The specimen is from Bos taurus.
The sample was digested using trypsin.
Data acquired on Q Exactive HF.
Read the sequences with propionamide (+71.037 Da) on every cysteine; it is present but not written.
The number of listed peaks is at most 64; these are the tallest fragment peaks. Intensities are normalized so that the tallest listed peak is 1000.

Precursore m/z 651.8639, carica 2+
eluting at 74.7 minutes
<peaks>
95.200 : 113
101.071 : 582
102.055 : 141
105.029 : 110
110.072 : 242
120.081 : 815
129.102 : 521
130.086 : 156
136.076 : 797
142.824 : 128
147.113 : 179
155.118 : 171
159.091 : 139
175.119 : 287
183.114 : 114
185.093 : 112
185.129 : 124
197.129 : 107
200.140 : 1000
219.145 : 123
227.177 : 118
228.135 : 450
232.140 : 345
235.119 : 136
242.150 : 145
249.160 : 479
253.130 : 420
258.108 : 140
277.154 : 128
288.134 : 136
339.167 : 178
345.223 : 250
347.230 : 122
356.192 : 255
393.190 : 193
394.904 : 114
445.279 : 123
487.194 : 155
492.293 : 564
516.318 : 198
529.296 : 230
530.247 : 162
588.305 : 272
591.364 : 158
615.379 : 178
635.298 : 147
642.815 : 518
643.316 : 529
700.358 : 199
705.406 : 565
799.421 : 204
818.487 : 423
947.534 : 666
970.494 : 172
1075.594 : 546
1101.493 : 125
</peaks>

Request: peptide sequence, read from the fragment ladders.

Taking the precursor at m/z 651.8639 with its charge of 2+, we get a neutral mass of 1301.713 Da.

The y-ion series, read from the C-terminus, with a start of 19.018 (water plus a proton):
y1 175.119: +156.101 = R
y2 232.140: +57.021 = G
y3 345.223: +113.083 = L/I
y4 492.293: +147.070 = F
y5 591.364: +99.071 = V
y6 705.406: +114.042 = N
y7 818.487: +113.081 = L/I
y8 947.534: +129.047 = E
y9 1075.594: +128.060 = Q
The whole peptide (MH+) lies 227.13 above the last y ion, matching maybe A + R, or L/I + N, or Q + V; order not shown

b series read N-terminus first; origin at a proton (1.007):
b2 228.135: +227.128 = maybe A + R, or L/I + N, or Q + V; order not shown
b3 356.192: +128.057 = Q

That gives {227.128}QELNVFLGR; these steps do not settle the rest. Each L may be isoleucine.

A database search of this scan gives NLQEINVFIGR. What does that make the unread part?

NL weighs 227.127, for the gap of 227.128.
The peptide's calculated mass is 1301.709 Da.

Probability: 0.99
Annotated peaks: Q immonium 101.071, E immonium 102.055, F immonium 120.081, y1 175.119, a2 200.140, b2 228.135, y2 232.140, int LQ 242.150, int QE 258.108, b3-17 339.167, y3 345.223, b3 356.192, y4 492.293, y9-18^2 529.296, y5 591.364, y6 705.406, y7 818.487, y8 947.534, y9 1075.594